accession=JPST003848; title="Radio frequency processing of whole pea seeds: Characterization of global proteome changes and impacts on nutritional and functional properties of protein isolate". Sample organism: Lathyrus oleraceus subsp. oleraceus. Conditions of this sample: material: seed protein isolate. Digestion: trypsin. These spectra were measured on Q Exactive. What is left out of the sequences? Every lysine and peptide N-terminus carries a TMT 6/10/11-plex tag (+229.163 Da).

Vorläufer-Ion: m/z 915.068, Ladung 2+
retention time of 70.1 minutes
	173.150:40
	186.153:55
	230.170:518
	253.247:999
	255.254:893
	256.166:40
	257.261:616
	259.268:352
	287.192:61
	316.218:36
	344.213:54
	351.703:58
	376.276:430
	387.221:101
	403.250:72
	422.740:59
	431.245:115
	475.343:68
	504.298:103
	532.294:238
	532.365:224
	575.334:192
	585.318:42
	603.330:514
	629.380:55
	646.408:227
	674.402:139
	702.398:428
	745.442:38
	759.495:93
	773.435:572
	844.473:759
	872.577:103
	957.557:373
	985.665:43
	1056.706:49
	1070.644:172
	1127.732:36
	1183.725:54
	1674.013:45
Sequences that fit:
1. GGSTAVAAILINGVK (confidence 0.99)
Elemental formula: C76[13C]8H147N19[15N]2O23
Share of listed intensity explained: 65%
Backbone bonds with an ion: 14 of 14
Protein match: protein-serine/threonine phosphatase (KIW84_072364, A0A9D4ZU94)
Residues: 164-178
Protein's organism: Pisum sativum
Observed mass: 1828.121 Da
Residues the ladder does not order: none
Matched peaks:
y1: 376.276
y2: 475.343
y3: 532.365
y4: 646.408
y5: 759.495
y6: 872.577
y7: 985.665
y8: 1056.706
y9: 1127.732
b1: 287.192
b2: 344.213
b3: 431.245
b4: 532.294
b5: 603.330
b6: 702.398
b7: 773.435
b8: 844.473
b9: 957.557
b10: 1070.644
b11: 1183.725
y4-NH3: 629.380
b5-H2O: 585.318
a2: 316.218
a3: 403.250
a4: 504.298
a5: 575.334
a6: 674.402
a7: 745.442
int. AAI: 256.166
whole tag: 230.170